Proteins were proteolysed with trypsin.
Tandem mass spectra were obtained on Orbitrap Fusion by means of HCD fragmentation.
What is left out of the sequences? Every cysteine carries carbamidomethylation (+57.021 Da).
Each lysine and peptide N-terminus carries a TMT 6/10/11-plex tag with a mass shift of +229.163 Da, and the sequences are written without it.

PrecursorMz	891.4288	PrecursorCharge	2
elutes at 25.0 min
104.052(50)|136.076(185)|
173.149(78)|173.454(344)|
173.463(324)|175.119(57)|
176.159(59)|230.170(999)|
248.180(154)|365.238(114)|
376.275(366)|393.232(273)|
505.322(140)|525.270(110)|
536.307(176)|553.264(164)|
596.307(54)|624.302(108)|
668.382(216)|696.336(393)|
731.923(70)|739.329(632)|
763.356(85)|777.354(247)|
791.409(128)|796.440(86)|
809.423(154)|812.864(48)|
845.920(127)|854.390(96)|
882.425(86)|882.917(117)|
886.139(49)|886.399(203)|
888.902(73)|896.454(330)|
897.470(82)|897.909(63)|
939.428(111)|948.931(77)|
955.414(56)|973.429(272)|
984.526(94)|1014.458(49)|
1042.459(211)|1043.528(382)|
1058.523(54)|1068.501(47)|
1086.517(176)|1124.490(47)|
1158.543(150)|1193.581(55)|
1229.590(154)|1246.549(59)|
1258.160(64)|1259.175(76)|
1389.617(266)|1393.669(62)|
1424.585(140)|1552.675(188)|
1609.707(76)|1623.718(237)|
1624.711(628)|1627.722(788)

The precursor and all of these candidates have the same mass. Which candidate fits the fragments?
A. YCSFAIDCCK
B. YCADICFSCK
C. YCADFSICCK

C fits best. Ion matches (b and y): 9 for A, 11 for B and 17 for C.

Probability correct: 99%
Fragment assignments:
ion	m/z
immonium Y	136.076
tag ion	230.170
a1	365.238
y1	376.275
b1	393.232
a2	525.270
y2	536.307
b2	553.264
a3	596.307
b3	624.302
y3	696.336
b4	739.329
y4-H2O	791.409
y4	809.423
precursor-H2O^2+	882.425
precursor-NH3^2+	882.917
b5	886.399
y5	896.454
b6-H2O	955.414
b6	973.429
y6	1043.528
a7	1058.523
b7-H2O	1068.501
b7	1086.517
y7	1158.543
y8	1229.590
b8	1246.549
y9	1389.617